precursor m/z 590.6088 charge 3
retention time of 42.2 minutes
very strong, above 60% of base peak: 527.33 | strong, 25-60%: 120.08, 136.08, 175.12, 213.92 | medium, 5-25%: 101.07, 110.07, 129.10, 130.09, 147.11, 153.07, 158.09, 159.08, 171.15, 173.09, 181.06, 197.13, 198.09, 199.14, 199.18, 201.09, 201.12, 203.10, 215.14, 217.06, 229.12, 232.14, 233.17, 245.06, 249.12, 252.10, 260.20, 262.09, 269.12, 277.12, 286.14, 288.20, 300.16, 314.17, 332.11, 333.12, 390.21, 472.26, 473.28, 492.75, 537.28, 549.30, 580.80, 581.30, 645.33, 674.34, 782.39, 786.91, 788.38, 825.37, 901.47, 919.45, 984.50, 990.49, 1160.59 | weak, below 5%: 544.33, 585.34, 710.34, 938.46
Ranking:
* M[Oxidation]NAEFIM[Oxidation]LNHFSQR (confidence 0.99)
Modifications: oxidation on M1 and oxidation on M7 | Formula: C76H116N22O23S2 | Calculated mass: 1768.8025 Da | Intensity explained: 31% | Backbone bonds with an ion: 9 of 13 | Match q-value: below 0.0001 | Protein: Zinc phosphodiesterase ELAC protein 2 (ELAC2, Q9BQ52) | Location: 715-728 | Protein's organism: Homo sapiens | Observed mass: 1768.805 Da | Order not fixed by the main ion series: M1-N2, E4-F5, I6-M7, S12-Q13
Peak labels: {"Imm-Q": 101.07, "Imm-H": 110.07, "Imm-F": 120.08, "y1-NH3": 158.09, "y1": 175.12, "b2-CH4SO": 198.09, "b2-NH3": 245.06, "b2": 262.09, "b3-CH4SO": 269.12, "b3": 333.12, "y3": 390.21, "y4": 537.28, "y9-CH4SO(2+)": 549.30, "y9(2+)": 581.30, "y5": 674.34, "y11-H2O(2+)": 710.34, "y6": 788.38, "y7": 901.47, "y8-CH4SO": 984.50}

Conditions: Monoclonal antibodies were used to immunoprecipitate their target proteins from cell culture extracts, maize or zebrafish tissue lysates. The specific bands, identified by comparison with a negative antibody control on SDS-PAGE and Western blot, were excised and analysed by LC-MS/MS to identify the antigen. The sample: material: SDS-PAGE gel band of immunoprecipitate; treatment: immunoprecipitation with monoclonal antibody; extract: antibody pull-down, in-gel digest. Proteins were cut into peptides with trypsin. How were the ions fragmented? By HCD.